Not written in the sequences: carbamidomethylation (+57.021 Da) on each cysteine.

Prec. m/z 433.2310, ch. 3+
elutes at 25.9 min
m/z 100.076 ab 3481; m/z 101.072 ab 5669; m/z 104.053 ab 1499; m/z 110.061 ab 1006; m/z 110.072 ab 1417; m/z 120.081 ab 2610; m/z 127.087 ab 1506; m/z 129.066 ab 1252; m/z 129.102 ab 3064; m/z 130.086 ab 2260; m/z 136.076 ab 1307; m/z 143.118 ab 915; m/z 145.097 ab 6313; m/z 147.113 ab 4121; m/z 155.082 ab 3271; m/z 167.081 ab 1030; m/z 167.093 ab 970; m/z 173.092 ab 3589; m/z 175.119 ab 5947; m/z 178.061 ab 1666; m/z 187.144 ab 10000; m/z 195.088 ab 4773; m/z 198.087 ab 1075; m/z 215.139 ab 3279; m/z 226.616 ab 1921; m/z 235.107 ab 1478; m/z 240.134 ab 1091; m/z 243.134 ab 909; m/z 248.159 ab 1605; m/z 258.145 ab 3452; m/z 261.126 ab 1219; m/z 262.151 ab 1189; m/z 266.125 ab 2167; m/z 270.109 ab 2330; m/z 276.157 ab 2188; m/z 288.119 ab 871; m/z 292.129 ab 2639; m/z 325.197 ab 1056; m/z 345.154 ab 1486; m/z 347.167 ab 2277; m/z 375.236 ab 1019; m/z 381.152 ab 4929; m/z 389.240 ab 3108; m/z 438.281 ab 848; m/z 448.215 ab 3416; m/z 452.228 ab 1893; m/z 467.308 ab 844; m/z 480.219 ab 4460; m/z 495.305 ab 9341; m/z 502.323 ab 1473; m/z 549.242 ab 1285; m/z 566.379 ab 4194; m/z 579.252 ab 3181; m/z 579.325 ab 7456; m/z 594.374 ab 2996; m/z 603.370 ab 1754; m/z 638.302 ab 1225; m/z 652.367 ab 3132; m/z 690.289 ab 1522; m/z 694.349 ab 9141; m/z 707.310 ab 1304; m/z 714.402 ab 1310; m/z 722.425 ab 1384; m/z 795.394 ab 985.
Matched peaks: 147.11 is y1 +K, 276.16 is y2 +E, 389.24 is y3 +L, 502.32 is y4 +L, 603.37 is y5 +T, 195.09 is b2 +GH, 266.13 is b3 +A, 381.15 is b4 +D, 480.22 is b5 +V, 129.10 is y1-18, 130.09 is y1-17, 258.15 is y2-18, 714.40 is y6-17, 549.24 is b6-18, 167.09 is a2, 452.23 is a5, 101.07 is Imm-Q, 110.07 is Imm-H
Peptide call: GHADVSQTLLEK [0.99]
Modified residues: none
Chemical formula: C55H92N16O20
Monoisotopic mass: 1296.6674 Da
Precursor error: +2.9 ppm
Share of listed intensity explained: 29%
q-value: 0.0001
Species: Chlamydomonas reinhardtii
Order taken from the database: G1-H2, S6-Q7

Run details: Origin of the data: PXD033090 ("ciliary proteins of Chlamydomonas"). Species of origin: Chlamydomonas reinhardtii. Conditions of this sample: strain: 21gr (CC-1690, mt+); genotype: wild type; material: cilia. Peptides were produced with trypsin as the protease. Which instrument and fragmentation? Q Exactive HF and HCD.